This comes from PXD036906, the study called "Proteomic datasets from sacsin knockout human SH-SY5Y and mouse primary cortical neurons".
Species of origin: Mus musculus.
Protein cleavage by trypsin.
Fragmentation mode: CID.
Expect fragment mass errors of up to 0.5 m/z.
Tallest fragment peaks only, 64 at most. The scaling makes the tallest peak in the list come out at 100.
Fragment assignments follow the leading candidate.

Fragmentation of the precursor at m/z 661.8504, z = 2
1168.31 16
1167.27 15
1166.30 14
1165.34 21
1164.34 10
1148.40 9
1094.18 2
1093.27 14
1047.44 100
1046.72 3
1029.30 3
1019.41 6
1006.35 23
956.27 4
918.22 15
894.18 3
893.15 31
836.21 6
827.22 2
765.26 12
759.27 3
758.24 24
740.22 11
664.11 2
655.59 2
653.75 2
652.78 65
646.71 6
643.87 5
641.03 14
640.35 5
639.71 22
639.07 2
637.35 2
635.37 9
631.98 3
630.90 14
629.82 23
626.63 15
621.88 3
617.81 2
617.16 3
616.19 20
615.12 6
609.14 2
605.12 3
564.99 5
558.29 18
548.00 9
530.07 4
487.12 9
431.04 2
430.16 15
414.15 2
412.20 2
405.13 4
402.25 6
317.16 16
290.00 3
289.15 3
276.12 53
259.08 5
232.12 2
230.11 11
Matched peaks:
276.12 y2
405.13 y3
564.99 y4
664.11 y5
765.26 y6
836.21 y7
893.15 y8
1006.35 y9
317.16 b1
430.16 b2
487.12 b3
558.29 b4
758.24 b6
1047.44 b8
1148.40 b9
259.08 y2-NH3
412.20 b2-H2O
289.15 a1
402.25 a2
1019.41 a8
652.78 p-H2O 2+
431.04 b2 isotope
759.27 b6 isotope
894.18 y8 isotope
ID: [TMT6plex]-SLGATVC[Carbamidomethyl]ETR
ID confidence: 0.99
Competing matches: none found
Molecular formula: C51[13C]4H96N15[15N]O19S
Calculated monoisotopic mass: 1321.6863 Da
Error: -0.0 ppm
Bonds covered: 9 of 9
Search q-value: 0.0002
Source protein: MKIAA0297 protein (Tecpr2, Q6ZQE1)
Residues: 391-400
Protein's organism: Mus musculus
Observed mass: 1321.686 Da